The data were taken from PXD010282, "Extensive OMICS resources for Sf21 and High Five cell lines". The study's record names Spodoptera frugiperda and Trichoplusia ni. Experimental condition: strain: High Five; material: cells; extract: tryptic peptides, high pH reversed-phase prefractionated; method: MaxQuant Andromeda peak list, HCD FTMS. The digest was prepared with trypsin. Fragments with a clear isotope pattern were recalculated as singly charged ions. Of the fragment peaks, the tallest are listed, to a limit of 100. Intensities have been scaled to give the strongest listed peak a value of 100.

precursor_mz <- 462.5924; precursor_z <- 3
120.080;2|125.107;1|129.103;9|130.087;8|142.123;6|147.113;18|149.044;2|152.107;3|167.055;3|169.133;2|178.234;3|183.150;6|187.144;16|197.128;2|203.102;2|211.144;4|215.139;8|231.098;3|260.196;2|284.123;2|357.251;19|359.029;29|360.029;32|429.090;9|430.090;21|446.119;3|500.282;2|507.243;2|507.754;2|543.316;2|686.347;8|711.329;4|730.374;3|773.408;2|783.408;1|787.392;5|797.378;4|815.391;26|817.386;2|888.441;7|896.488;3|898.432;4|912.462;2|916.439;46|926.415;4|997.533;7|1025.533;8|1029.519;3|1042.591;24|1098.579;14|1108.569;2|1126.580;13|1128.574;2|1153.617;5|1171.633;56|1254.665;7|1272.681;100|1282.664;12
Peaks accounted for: {"147.11": "y(1)", "260.20": "y(2)", "357.25": "y(3)", "543.32": "y(5)", "773.41": "y(7)", "1042.59": "y(9)", "1171.63": "y(10)", "1272.68": "y(11)", "215.14": "b(2)", "1029.52": "b(9)", "1126.58": "b(10)", "129.10": "y(1)-H2O", "130.09": "y(1)-NH3", "1153.62": "y(10)-H2O", "1254.67": "y(11)-H2O", "197.13": "b(2)-H2O", "1108.57": "b(10)-H2O", "187.14": "a(2)", "1098.58": "a(10)", "183.15": "int(PI-CO)", "203.10": "int(TE-CO)", "211.14": "int(PI)", "231.10": "int(TE)", "284.12": "int(GEP)", "500.28": "int(TELR)"}
Assignment: LTELRTEGEPIK [almost certain, 99%]
Mods: none
Share of listed intensity explained: 55%
Cleavages seen: 8 of 11
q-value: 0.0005
Source protein: 97 kDa heat shock protein isoform X1 (LOC113508321, A0A7E5X348)
Species: Trichoplusia ni
Stretches of unproven order: L4-R5, T6-E7, G8-E9